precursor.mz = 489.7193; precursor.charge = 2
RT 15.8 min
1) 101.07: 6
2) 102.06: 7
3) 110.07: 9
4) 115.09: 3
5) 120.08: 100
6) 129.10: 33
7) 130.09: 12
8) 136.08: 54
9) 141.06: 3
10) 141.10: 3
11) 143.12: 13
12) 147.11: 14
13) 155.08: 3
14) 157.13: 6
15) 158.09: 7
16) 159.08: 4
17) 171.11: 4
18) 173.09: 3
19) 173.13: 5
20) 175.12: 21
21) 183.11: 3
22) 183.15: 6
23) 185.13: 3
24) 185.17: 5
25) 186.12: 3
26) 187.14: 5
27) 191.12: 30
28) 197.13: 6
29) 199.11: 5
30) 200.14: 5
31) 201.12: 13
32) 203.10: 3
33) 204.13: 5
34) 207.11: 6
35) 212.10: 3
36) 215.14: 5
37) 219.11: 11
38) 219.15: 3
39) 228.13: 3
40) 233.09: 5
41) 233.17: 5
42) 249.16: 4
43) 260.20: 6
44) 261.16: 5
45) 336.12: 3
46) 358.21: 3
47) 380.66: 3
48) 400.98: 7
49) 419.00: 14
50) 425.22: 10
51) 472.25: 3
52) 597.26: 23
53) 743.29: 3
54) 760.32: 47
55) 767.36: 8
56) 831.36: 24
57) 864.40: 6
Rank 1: FAYD[+57.0215]SYR
Confidence: 90%
Lower-ranked matches: -
PTMs: carbamidomethylation on D4
Formula: C45H59N11O14
Monoisotopic mass: 977.4243 Da
Precursor error: -0.3 ppm
Matched intensity: 55%
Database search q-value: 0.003
What each peak is:
120.08: immonium F
136.08: immonium Y
760.32: y(5)
191.12: a(2)
831.36: y(6)
597.26: y(4)
175.12: y(1)
219.11: b(2)
425.22: y(3)
158.09: y(1)-NH3
336.12: int YD[+57.0215]
380.66: y(5)++
743.29: y(5)-NH3

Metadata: Material from Medicago x varia was analysed. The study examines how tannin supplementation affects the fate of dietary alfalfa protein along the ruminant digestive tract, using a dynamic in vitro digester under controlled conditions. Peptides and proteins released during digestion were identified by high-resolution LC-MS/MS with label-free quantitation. The digest was prepared with trypsin.